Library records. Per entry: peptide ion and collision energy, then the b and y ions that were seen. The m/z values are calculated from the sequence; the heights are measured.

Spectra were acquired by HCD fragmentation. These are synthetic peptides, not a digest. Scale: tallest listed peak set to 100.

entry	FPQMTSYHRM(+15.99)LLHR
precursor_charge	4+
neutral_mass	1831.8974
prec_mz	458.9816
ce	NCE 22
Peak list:
175.119, 3 <y1>
245.128, 7 <b2>
312.178, 2 <y2>
326.852, 2 <y7+++>
443.900, 2 <y10+++>
487.580, 8 <y11+++>
489.774, 11 <y7++>
530.266, 16 <y12+++>
562.617, 100 <y13+++>
571.306, 7 <y8++>
614.822, 6 <y9++>
665.346, 12 <y10++>
730.866, 10 <y11++>
END

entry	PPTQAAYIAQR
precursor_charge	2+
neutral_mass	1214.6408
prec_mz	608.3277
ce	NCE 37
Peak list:
175.119, 29 <y1>
195.113, 9 <b2>
296.160, 11 <b3>
303.178, 6 <y2>
374.215, 19 <y3>
424.219, 12 <b4>
487.299, 22 <y4>
495.256, 8 <b5>
511.275, 1 <y9++>
559.801, 14 <y10++>
566.293, 7 <b6>
650.362, 44 <y5>
721.399, 71 <y6>
729.357, 15 <b7>
792.436, 100 <y7>
842.441, 7 <b8>
913.478, 5 <b9>
920.495, 73 <y8>
1021.543, 90 <y9>
1118.595, 76 <y10>
END

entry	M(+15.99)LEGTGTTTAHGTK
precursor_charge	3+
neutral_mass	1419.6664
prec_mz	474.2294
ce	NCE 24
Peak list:
147.113, 12 <y1>
261.127, 46 <b2>
305.182, 13 <y3>
307.666, 23 <y6++>
358.190, 25 <y7++>
390.169, 22 <b3>
408.714, 12 <y8++>
437.225, 22 <y9++>
442.241, 17 <y4>
487.749, 11 <y10++>
513.278, 39 <y5>
516.259, 87 <y11++>
580.781, 100 <y12++>
614.326, 40 <y6>
637.323, 24 <y13++>
715.373, 34 <y7>
873.442, 11 <y9>
END